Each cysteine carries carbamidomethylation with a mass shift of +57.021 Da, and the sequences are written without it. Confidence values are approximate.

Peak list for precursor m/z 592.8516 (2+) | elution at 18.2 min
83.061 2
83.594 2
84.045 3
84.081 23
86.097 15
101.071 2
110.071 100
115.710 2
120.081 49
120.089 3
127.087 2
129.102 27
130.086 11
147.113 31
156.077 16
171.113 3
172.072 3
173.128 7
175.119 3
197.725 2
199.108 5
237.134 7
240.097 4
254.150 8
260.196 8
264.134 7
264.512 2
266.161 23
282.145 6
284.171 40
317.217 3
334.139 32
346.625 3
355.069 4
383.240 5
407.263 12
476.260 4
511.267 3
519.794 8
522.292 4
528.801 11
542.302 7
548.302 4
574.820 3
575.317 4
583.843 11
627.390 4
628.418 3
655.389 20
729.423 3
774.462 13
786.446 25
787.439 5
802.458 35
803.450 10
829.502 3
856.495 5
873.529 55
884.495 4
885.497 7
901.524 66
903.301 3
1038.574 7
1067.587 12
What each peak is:
147.113 y1+
284.171 y2+
383.240 y3+
542.302 b6+
655.389 b7+
802.458 b8+
901.524 b9+
1038.574 b10+
519.794 b10++
129.102 y1-H2O+
130.086 y1-NH3+
266.161 y2-H2O+
884.495 b9-NH3+
627.390 a7+
774.462 a8+
873.529 a9+
583.843 parent-H2O++
171.113 int VA
237.134 int VH
84.081 imm. K-NH3
86.097 imm. L/I
110.071 imm. H
120.081 imm. F
Candidate: RGVAGTIFVHK
Certainty: 95%
Intensity explained: 69%; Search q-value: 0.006; Source protein: phosphoenolpyruvate--glycerone phosphotransferase (dhaK, E6MJW8); Organism: Pseudoramibacter alactolyticus

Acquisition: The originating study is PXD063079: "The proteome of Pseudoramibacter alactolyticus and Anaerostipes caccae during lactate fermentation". The study covers Anaerostipes caccae and Pseudoramibacter alactolyticus. Experimental condition: material: cells; time: mid-exponential phase. Protein cleavage by trypsin. Spectra were recorded on Q Exactive using HCD fragmentation.